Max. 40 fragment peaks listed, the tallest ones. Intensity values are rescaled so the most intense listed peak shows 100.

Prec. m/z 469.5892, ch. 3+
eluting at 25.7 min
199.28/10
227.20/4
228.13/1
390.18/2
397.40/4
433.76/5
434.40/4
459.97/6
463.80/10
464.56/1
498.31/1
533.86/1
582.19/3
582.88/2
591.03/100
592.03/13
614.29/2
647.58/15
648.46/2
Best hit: LINATDKDEFLK [0.90]
Calculated monoisotopic mass: 1405.7453 Da | Error: +0.3 ppm | Cleavages seen: 2 of 11 | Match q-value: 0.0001 | Source protein: Fructose-specific PTS transporter subunit EIIC (B2M23_13045, A0AAC9W3Z9) | Residues: 133-144 | Taxon: Eubacterium limosum | Precursor neutral mass: 1405.746 Da
Assignments: 591.03: y10++ | 647.58: y11++ | 227.20: b2 | 199.28: a2 | 463.80: prec-H2O+++

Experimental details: The sample under study is from Eubacterium limosum. Sample details: strain: ATCC 8486; genome: CP019962.1; material: cells; treatment: gamma-butyrobetaine as growth substrate; dose: 50 mM; medium: defined anaerobic low salt medium. Protease for the digest: trypsin. MS instrument: Orbitrap Fusion. Fragment m/z values are accurate only to about 0.5.